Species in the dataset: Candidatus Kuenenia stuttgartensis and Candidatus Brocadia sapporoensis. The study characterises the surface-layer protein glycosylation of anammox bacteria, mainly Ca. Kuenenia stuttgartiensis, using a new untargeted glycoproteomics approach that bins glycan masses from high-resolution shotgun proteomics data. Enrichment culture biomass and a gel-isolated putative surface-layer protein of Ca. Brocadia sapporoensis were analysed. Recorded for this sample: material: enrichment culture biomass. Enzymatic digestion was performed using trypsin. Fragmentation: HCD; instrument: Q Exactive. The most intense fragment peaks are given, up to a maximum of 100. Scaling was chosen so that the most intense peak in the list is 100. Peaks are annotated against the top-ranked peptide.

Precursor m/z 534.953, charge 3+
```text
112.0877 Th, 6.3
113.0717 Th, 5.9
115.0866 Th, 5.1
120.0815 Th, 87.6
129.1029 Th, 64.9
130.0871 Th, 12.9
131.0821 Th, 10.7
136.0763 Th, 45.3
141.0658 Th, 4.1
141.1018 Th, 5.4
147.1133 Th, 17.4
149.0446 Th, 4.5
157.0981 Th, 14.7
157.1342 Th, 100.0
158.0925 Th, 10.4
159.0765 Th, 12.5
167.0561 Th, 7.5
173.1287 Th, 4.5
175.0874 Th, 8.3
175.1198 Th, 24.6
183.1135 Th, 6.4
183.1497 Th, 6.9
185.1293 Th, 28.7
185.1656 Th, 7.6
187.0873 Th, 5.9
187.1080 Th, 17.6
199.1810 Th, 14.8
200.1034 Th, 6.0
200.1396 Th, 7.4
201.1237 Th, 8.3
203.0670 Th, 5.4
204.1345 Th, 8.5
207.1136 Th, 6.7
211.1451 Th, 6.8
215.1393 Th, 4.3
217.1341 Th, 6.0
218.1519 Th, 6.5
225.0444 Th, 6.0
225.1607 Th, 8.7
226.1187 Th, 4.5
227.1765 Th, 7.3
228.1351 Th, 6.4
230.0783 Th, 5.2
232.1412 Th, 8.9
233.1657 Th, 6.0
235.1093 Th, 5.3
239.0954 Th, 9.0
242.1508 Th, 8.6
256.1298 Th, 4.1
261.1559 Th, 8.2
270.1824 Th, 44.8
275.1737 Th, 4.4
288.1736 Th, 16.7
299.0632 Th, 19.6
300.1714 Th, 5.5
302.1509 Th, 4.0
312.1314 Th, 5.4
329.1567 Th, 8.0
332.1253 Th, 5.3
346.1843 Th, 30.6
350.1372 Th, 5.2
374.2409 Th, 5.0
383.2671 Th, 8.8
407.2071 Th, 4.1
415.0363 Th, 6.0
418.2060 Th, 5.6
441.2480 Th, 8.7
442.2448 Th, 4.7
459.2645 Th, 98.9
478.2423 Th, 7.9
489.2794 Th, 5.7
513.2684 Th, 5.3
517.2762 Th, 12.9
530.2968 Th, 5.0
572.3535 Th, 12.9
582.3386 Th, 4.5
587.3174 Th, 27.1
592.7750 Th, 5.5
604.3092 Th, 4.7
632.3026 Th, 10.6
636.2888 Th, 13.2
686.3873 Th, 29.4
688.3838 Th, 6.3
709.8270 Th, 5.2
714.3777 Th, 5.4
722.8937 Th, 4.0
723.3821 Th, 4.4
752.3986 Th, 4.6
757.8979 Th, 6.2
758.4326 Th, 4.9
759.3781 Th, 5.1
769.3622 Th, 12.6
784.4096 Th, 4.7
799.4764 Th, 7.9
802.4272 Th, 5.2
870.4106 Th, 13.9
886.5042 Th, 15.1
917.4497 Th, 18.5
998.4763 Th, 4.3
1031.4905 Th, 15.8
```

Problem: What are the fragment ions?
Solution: y1+ +R at 175.1198, y2+ +G at 232.1412, y3+ +N at 346.1843, y4+ +I at 459.2645, y5+ +I at 572.3535, y6+ +N at 686.3873, y12++ at 722.8937, b2+ +AS at 159.0765, b4+ +YR at 478.2423, b6+ +PL at 688.3838, b7+ +N at 802.4272, b8+ +D at 917.4497, b9+ +N at 1031.4905, y1-NH3+ at 158.0925, y3-NH3+ at 329.1567, y4-NH3+ at 442.2448, y12-NH3++ at 714.3777, y13-NH3++ at 757.8979, b2-H2O+ at 141.0658, b7-H2O+ at 784.4096, a2+ at 131.0821, internal SYR at 407.2071, imm(R-NH3) at 112.0877, imm(Y) at 136.0763

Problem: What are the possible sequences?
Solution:
1. ASYRPLNDNIINGR - very high
Probably co-isolated: GVLLVGAPGTGK, charge 2, m/z 534.83; its peaks: y1+ at 147.1133, b2+ at 157.0981, y2+ at 204.1345, b3+ at 270.1824, b4+ at 383.2671, y6+ at 530.2968, y7+ at 587.3174